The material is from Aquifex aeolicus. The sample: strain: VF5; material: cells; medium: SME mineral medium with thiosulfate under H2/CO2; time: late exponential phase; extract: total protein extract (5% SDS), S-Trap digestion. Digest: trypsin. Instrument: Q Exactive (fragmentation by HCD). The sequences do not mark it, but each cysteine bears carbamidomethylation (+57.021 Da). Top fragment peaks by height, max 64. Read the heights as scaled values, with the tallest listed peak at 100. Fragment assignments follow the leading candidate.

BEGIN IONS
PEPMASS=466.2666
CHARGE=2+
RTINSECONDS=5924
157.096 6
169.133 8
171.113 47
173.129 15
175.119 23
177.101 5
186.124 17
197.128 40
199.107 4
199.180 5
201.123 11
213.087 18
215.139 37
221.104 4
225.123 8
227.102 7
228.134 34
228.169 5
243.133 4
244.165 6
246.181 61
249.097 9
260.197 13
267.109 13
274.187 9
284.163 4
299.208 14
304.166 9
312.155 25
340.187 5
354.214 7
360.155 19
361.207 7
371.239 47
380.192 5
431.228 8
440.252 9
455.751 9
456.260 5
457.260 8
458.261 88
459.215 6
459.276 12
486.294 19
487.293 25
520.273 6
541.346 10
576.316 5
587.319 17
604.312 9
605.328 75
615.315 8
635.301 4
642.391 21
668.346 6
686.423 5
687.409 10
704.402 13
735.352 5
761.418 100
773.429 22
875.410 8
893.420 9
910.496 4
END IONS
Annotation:
246.181	y2
361.207	y3
458.261	y4
605.328	y5
704.402	y6
761.418	y7
171.113	b2
228.134	b3
228.169	y2-H2O
440.252	y4-H2O
587.319	y5-H2O
456.260	b5-H2O
668.346	b7-H2O
457.260	p-H2O++
157.096	int GV
213.087	int PD
304.166	int GVF
312.155	int PDV
360.155	int FPD
Sequences that fit:
- GLGVFPDVK, probability 0.99
Formula: C44H70N10O12; Theoretical neutral mass: 930.5175 Da; Error: +1.3 ppm; Matched intensity: 51%; Bonds covered: 6 of 8; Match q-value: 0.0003; Protein match: RNA 2',3'-cyclic phosphodiesterase (aq_768, O66967); Order taken from the database: G1-L2, V8-K9
Likely interfering peptide: ELIEHMTGLPVR/3 at m/z 465.59, with y1 175.119, b2 243.133, y2 274.187, y3 371.239, y5 541.346, y6 642.391, y7 773.429, y8 910.496